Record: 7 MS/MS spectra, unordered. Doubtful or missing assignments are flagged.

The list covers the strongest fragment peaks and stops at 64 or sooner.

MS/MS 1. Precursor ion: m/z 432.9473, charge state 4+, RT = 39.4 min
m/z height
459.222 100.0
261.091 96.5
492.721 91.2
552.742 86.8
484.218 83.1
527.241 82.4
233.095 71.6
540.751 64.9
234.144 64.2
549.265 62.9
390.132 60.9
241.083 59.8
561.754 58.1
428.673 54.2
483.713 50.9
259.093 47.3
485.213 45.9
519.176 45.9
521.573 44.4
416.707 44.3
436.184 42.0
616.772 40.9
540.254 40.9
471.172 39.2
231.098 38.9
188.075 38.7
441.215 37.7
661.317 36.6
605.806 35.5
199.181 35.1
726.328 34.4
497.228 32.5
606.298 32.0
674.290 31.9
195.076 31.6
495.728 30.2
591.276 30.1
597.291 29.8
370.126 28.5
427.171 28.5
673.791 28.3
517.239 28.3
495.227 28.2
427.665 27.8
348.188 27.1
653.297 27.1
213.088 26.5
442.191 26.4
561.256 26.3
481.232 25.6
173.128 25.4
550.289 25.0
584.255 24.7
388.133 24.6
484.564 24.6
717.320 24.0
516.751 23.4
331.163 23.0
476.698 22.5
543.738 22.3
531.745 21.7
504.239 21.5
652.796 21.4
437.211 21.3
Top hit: MEEEILLLEDQNSK with a calcium ion in place of two protons (+37.947 Da); the site is not settled
Est. probability: 0.90
What each peak is:
ion	m/z
y2	234.144
y3	348.188
y5	591.276
y7++	436.184
y8++	492.721
y9++	549.265
y10++	605.806
b2	261.091
b3	390.132
b4	519.176
y3-NH3	331.163
y4-NH3	459.222
y7-H2O++	427.171
y7-NH3++	427.665
y8-H2O++	483.713
y9-H2O++	540.254
y9-NH3++	540.751
y10-NH3++	597.291
y11-H2O++	661.317
y12-NH3++	726.328
a2	233.095
int. EE-CO	231.098
int. EE-H2O	241.083
int. EE	259.093
int. EEE-H2O	370.126
int. EEE	388.133

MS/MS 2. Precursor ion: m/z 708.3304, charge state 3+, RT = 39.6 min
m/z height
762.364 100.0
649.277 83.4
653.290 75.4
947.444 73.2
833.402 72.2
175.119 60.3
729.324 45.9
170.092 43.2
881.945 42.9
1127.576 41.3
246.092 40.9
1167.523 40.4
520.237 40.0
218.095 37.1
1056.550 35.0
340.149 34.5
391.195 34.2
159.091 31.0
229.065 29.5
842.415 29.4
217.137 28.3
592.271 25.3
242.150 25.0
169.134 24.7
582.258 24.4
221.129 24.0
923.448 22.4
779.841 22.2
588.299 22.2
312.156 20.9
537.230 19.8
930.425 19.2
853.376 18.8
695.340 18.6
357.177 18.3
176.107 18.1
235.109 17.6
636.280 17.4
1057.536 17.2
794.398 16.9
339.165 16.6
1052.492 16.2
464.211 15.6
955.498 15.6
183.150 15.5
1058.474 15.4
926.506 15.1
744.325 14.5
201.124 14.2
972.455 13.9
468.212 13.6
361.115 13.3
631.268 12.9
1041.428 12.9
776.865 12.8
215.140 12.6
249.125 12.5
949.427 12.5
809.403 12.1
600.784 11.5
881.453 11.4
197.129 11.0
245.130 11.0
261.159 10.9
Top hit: NMDPLNDN(-nh3)VATLLHQSSDR
Est. probability: 0.35
Lower-ranked matches: NMDPLN(-nh3)DNVATLLHQSSDR (prob. 0.35)
The fragments leave the site open.
What each peak is (top candidate):
ion	m/z
y1	175.119
y4	464.211
y5	592.271
y6	729.324
y7	842.415
y8	955.498
y9	1056.550
y10	1127.576
y14++	776.865
y15++	833.402
y16++	881.945
y16+++	588.299
b2	246.092
b3	361.115
b2-NH3	229.065
a2	218.095
int. PLNDN(-nh3)	537.230

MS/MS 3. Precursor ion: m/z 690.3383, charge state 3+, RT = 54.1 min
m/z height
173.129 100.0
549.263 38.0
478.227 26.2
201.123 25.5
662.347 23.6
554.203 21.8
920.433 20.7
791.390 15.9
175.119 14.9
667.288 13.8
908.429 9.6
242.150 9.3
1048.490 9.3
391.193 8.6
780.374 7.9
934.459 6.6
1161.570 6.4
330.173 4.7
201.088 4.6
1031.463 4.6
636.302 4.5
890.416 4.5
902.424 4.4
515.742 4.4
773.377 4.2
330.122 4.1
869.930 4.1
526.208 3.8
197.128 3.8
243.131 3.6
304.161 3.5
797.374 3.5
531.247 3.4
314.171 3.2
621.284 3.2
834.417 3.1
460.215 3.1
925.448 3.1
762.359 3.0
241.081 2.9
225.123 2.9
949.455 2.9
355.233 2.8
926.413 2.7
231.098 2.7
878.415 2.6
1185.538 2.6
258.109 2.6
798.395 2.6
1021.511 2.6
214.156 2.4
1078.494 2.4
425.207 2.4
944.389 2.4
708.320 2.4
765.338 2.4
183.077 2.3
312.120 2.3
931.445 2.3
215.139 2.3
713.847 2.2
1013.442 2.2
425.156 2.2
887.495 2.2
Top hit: SLEAEILQLQEELASSER with an aluminium ion in place of three protons (+23.958 Da) (unlocalised)
Est. probability: 0.90
What each peak is:
ion	m/z
y1	175.119
y2	304.161
y3	391.193
y4	478.227
y5	549.263
y6	662.347
y7	791.390
y8	920.433
y9	1048.490
y10	1161.570
b2	201.123
b4	425.156
b5	554.203
b6	667.288
b7	780.374
b8	908.429
b9	1021.511
y4-H2O	460.215
y5-H2O	531.247
y7-H2O	773.377
y8-H2O	902.424
y9-NH3	1031.463
y9-H2O++	515.742
b7-H2O	762.359
b8-H2O	890.416
a2	173.129
a5	526.208
int. AE-H2O	183.077
int. AE	201.088
int. LQ-CO	214.156
int. LQ	242.150
int. QE	258.109
int. AEI	314.171
int. ILQ	355.233

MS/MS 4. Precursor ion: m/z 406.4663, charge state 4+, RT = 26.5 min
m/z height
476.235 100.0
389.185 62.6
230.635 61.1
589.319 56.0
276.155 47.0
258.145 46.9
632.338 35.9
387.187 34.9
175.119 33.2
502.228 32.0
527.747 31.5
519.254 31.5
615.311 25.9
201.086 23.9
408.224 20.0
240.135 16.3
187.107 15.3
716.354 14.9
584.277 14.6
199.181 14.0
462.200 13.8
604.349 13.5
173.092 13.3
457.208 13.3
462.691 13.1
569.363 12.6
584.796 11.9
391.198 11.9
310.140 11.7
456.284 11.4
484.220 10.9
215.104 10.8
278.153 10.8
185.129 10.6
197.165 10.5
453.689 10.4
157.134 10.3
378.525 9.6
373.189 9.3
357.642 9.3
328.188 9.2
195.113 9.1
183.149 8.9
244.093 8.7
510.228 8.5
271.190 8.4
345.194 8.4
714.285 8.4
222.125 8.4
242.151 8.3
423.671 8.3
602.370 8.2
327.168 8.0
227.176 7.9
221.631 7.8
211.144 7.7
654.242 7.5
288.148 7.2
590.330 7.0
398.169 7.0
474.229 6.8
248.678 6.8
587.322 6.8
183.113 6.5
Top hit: LKDVLLQVDDERR + an aluminium ion in place of three protons (+23.958 Da) (site open)
Est. probability: 0.90
What each peak is:
ion	m/z
y1	175.119
y3++	230.635
y4++	288.148
y5	714.285
y5++	357.642
y8++	527.747
b4	456.284
b5	569.363
y3-H2O++	221.631
y3-NH3++	222.125
y6-H2O++	398.169
y7-H2O++	462.200
y7-NH3++	462.691
b12-NH3++	716.354
int. DVL	328.188

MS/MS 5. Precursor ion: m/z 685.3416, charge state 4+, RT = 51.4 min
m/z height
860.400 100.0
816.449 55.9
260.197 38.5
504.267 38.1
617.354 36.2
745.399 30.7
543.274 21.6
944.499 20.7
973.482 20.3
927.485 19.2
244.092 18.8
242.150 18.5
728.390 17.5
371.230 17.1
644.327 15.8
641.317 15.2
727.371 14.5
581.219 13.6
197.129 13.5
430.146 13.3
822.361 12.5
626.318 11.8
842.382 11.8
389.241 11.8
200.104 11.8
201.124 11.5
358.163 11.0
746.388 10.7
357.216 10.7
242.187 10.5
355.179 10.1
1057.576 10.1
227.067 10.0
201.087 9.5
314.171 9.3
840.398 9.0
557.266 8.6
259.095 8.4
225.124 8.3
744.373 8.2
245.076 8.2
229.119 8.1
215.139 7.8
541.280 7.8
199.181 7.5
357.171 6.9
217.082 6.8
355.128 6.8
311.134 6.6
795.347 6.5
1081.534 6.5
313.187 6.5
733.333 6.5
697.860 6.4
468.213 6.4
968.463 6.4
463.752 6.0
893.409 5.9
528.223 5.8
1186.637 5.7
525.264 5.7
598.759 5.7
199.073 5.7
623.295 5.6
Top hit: KLDGETTDLQDQIAELQAQIDELK and an aluminium ion in place of three protons (+23.958 Da), position not fixed by the fragments
Est. probability: 0.90
What each peak is:
ion	m/z
y2	260.197
y3	389.241
y4	504.267
y5	617.354
y6	745.399
y7	816.449
y8	944.499
y9	1057.576
y11++	641.317
y12++	697.860
b2	242.187
b3	357.216
b5	543.274
b6	644.327
b8	860.400
b9	973.482
y3-H2O	371.230
y6-NH3	728.390
y8-NH3	927.485
y8-H2O++	463.752
b5-H2O	525.264
b6-H2O	626.318
b7-H2O	727.371
b8-H2O	842.382
int. TD-H2O	199.073
int. QA	200.104
int. LD-CO	201.124
int. TD	217.082
int. DE-H2O	227.067
int. LD	229.119
int. LQ	242.150
int. QD	244.092
int. DE	245.076
int. QIA	313.187
int. IDE	358.163

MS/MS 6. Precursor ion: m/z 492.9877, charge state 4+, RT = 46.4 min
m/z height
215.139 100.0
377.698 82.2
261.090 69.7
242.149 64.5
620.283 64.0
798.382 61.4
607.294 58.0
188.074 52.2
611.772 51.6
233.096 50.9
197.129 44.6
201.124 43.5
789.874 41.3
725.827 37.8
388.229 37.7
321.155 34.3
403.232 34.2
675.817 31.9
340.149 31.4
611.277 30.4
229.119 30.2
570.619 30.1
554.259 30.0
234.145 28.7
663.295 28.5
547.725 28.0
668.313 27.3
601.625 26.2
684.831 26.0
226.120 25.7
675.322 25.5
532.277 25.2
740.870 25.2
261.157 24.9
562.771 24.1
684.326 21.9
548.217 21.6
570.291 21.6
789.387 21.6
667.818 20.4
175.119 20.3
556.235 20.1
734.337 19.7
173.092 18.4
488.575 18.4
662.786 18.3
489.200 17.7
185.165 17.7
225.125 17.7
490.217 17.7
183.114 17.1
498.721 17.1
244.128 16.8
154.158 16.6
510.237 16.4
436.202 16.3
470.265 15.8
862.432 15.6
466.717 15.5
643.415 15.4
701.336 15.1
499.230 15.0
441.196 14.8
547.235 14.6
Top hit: MEIDLKDLEAQIEAANK with a calcium ion in place of two protons (+37.947 Da); the site is not settled
Est. probability: 0.90
What each peak is:
ion	m/z
y2	261.157
y4	403.232
y5	532.277
y10++	562.771
y11++	620.283
y12++	684.326
y13++	740.870
y14++	798.382
y15+++	570.291
b2	261.090
b4	489.200
b11++	662.786
y2-NH3	244.128
y10-NH3++	554.259
y11-H2O++	611.277
y11-NH3++	611.772
y12-H2O++	675.322
y12-NH3++	675.817
y14-H2O++	789.387
y14-NH3++	789.874
a2	233.096
y12++ 13C	684.831

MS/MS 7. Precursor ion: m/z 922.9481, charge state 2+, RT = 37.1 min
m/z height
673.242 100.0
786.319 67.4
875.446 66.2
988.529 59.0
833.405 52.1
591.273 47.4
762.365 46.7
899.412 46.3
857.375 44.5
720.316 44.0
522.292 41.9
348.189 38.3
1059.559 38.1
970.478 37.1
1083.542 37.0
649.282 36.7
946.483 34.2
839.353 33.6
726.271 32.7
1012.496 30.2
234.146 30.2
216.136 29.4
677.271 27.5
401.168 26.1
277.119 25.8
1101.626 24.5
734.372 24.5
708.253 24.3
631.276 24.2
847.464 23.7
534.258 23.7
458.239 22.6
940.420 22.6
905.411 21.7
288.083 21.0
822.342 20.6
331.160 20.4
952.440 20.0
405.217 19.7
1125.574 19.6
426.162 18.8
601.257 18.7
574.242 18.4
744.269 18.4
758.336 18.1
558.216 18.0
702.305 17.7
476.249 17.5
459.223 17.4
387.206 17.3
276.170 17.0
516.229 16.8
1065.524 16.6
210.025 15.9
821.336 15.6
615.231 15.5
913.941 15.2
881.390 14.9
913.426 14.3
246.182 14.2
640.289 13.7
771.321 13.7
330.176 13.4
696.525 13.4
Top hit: KFEEDLLLLEDQNSK, carrying an aluminium ion in place of three protons (+23.958 Da) at an undetermined site
Est. probability: 0.90
What each peak is:
ion	m/z
y2	234.146
y3	348.189
y4	476.249
y5	591.273
y6	720.316
y7	833.405
y8	946.483
y9	1059.559
b2	276.170
b3	405.217
b4	534.258
b5	673.242
b6	786.319
b7	899.412
b8	1012.496
b9	1125.574
y2-H2O	216.136
y3-H2O	330.176
y3-NH3	331.160
y4-H2O	458.239
y4-NH3	459.223
y5-NH3	574.242
y6-H2O	702.305
b3-H2O	387.206
b7-H2O	881.390
a6	758.336
prec-H2O++	913.941
int. FE	277.119

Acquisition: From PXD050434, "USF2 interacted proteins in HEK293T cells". organism=Homo sapiens. Protease: trypsin. Precursors were fragmented using HCD; instrument: Orbitrap Exploris 240.